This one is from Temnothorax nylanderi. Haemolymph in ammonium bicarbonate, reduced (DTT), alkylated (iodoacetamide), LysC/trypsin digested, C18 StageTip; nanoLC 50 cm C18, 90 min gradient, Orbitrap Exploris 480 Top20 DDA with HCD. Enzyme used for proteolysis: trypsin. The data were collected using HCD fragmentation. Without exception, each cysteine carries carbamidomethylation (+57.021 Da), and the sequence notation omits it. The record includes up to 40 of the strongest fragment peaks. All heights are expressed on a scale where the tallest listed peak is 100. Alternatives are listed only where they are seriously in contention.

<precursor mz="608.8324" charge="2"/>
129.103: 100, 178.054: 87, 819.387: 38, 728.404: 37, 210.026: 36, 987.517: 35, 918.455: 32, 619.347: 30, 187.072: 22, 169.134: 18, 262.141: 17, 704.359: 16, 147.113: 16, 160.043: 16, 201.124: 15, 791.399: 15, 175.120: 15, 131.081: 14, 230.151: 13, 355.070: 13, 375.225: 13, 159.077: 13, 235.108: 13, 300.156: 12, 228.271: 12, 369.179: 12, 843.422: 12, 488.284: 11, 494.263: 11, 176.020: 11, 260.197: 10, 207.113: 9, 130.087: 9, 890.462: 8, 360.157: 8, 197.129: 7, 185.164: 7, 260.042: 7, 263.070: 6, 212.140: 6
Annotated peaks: 147.113 is y1 +K, 260.197 is y2 +L, 375.225 is y3 +D, 619.347 is y5 +PF, 791.399 is y7 +GD, 890.462 is y8 +V, 987.517 is y9 +P, 494.263 is y9^2, 230.151 is b2 +TK, 129.103 is y1-H2O, 130.087 is y1-NH3, 212.140 is b2-H2O, 360.157 is int DPF, 369.179 is int PVGD
Top candidate: TKPVGDPFDLK
How sure: very high, 99%
PTMs: none | Mass error: +0.3 ppm | Intensity explained: 37% | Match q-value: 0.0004 | Observed mass: 1215.650 Da